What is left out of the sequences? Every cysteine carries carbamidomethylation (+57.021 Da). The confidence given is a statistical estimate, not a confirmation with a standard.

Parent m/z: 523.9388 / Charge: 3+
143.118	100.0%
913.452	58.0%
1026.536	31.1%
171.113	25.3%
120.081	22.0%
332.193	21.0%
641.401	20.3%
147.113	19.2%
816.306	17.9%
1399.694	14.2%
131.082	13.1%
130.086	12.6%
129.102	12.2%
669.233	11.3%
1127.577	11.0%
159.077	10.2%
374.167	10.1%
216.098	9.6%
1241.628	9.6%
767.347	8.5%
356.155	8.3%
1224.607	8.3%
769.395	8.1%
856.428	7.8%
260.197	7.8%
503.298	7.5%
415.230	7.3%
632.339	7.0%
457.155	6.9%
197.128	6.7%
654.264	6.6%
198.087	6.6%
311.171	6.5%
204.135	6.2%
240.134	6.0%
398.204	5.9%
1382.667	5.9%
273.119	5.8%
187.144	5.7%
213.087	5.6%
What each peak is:
  143.118 a2
  913.452 y8
  1026.536 y9
  171.113 b2
  147.113 y1
  1399.694 y13
  131.082 SA-28 internal
  130.086 y1-17
  129.102 y1-18
  1127.577 y10
  159.077 SA internal
  374.167 SANT internal
  216.098 NT internal
  1241.628 y11
  1224.607 y11-17
  769.395 y6
  856.428 y7
  260.197 y2
  503.298 y4
  632.339 y5
  198.087 NT-18 internal
  311.171 b4-18
  240.134 b3-18
  1382.667 y13-17
  273.119 SAN internal
Putative peptide: GLSANTLGSHEGWIK - 0.99
Modifications: none
Chemical formula: C69H108N20O22
Theoretical neutral mass: 1568.7947 Da
Error: -0.1 ppm
Explained intensity: 72%
Cleavages seen: 11 of 14
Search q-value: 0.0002
Organism: Verticillium dahliae
Cleavage: one end was not made by the enzyme
Residues whose order the peaks leave open: G1-L2, S3-A4, G12-W13

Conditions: Sample source (organism): Verticillium dahliae JR2. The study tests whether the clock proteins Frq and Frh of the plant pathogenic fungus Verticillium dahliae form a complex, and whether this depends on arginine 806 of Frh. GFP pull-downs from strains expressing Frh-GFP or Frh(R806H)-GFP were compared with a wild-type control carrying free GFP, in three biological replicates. Mycelia grown 2 days in simulated xylem medium in light; GFP-trap pull-down; chloroform-methanol extraction; trypsin digestion with RapiGest; StageTip cleanup; LC-MS/MS on Q Exactive HF (HCD); MaxQuant/Perseus label-free analysis. The sample: strain: JR2; material: mycelium; medium: simulated xylem medium; time: 2 days; extract: GFP pull-down eluate. Cleavage enzyme: trypsin. MS instrument: Q Exactive HF. Peaks come from MaxQuant's processed lists, in which most multiply charged fragments are given as 1+.